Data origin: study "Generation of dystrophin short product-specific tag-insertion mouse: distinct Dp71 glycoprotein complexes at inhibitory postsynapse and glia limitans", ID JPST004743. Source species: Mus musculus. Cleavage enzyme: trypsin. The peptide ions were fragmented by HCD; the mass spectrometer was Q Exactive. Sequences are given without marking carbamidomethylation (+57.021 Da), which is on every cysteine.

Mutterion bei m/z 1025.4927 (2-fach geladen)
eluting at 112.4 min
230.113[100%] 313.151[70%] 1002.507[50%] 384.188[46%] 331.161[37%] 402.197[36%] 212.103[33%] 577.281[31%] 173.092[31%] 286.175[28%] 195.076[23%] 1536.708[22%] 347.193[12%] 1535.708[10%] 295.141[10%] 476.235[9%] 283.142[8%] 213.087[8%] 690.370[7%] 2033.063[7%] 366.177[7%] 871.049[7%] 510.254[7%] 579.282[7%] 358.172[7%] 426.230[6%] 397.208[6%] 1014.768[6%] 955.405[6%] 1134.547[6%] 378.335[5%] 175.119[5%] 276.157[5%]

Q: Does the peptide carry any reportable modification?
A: No, none.

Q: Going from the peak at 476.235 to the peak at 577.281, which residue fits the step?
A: Peak-to-peak difference 101.046; matches threonine (T), residue mass 101.048.

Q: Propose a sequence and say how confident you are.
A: TQTAIASEDMPNTLTEAEK [very high, 99%]

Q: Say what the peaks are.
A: internal-TA at 173.092, b2-18 at 212.103, b2-17 at 213.087, b2 at 230.113, y2 at 276.157, internal-TAI at 286.175, b3-18 at 313.151, b3 at 331.161, y3 at 347.193, b4-18 at 384.188, b4 at 402.197, y4 at 476.235, y5 at 577.281, y6 at 690.370, y9 at 1002.507, y14 at 1535.708

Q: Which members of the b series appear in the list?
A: b2, b3 and b4.